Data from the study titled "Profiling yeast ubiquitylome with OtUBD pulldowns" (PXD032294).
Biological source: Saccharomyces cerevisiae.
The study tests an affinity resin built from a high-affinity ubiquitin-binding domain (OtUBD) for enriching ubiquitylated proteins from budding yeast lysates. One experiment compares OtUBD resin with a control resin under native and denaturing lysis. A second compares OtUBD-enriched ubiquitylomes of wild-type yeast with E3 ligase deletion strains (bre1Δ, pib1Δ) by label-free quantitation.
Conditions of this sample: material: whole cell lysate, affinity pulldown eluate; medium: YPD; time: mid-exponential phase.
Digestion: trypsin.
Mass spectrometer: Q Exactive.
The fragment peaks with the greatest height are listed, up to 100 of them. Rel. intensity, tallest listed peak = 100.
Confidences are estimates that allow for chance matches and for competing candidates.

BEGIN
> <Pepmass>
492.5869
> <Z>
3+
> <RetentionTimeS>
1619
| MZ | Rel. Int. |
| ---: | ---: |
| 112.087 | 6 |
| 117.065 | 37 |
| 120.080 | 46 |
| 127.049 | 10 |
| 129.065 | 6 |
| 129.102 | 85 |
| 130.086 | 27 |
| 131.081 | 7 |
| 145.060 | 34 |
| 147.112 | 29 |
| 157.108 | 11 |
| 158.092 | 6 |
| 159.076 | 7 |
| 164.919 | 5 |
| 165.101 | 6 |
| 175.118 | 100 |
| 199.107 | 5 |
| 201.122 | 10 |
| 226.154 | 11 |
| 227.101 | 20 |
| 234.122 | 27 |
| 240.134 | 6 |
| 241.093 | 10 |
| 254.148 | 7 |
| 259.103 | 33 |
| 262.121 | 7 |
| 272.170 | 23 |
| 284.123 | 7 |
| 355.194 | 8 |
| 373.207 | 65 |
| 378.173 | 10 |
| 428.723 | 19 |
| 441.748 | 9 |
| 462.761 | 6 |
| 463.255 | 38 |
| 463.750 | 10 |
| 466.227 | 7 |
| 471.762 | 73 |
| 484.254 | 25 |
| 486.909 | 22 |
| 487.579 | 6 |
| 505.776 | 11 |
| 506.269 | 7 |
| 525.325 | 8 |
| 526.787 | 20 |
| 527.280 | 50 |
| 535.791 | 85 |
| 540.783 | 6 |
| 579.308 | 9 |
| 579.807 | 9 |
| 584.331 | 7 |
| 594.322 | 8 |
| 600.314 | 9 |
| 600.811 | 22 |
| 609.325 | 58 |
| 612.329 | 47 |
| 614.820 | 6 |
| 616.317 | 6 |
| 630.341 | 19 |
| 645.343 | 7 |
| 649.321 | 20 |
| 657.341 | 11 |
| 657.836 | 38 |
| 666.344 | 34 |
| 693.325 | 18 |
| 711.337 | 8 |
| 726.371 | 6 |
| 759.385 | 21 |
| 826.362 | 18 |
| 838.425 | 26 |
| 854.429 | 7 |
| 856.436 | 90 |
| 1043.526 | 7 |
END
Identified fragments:
175.12	y1
525.33	y4
471.76	y8^2
535.79	y9^2
609.33	y10^2
666.34	y11^2
145.06	b2
259.10	b3
157.11	y1-18
158.09	y1-17
462.76	y8-18^2
526.79	y9-18^2
527.28	y9-17^2
600.31	y10-18^2
600.81	y10-17^2
657.34	y11-18^2
657.84	y11-17^2
127.05	b2-18
241.09	b3-18
117.07	a2
486.91	precursor-17^3
112.09	immonium R-17
120.08	immonium F
Best candidate: GSNFQSSSRPPRR
Assignment confidence: very strong, 99%
Other possibilities: nothing close
Mods: none | Intensity explained: 46% | Cleavages seen: 6 of 12 | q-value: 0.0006 | From protein: Eukaryotic translation initiation factor 4B (TIF3, P34167) | Protein's organism: Saccharomyces cerevisiae | Observed mass: 1474.739 Da